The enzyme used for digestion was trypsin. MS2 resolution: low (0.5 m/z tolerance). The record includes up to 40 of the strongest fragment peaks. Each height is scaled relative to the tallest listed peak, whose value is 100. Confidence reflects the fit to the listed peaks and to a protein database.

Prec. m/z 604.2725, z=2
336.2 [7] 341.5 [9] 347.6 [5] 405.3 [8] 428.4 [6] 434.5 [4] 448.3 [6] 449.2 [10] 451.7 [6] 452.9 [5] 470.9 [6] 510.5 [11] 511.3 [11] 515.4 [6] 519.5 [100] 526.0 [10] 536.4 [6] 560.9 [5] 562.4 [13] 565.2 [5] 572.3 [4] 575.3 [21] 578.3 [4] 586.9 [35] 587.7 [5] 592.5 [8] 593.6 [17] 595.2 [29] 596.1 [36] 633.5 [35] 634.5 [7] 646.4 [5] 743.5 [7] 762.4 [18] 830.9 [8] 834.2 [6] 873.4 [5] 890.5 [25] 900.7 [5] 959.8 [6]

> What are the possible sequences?
AVM(ox)QEANSADR
Assignment confidence: almost certain

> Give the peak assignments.
448.3 = y4 | 562.4 = y5 | 633.5 = y6 | 762.4 = y7 | 890.5 = y8 | 519.5 = y9^2+ | 575.3 = b5 | 646.4 = b6 | 873.4 = y8-NH3 | 510.5 = y9-H2O^2+ | 428.4 = b4-H2O | 743.5 = b7-NH3 | 595.2 = precursor-H2O^2+ | 634.5 = y6 isotope

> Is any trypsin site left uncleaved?
Zero.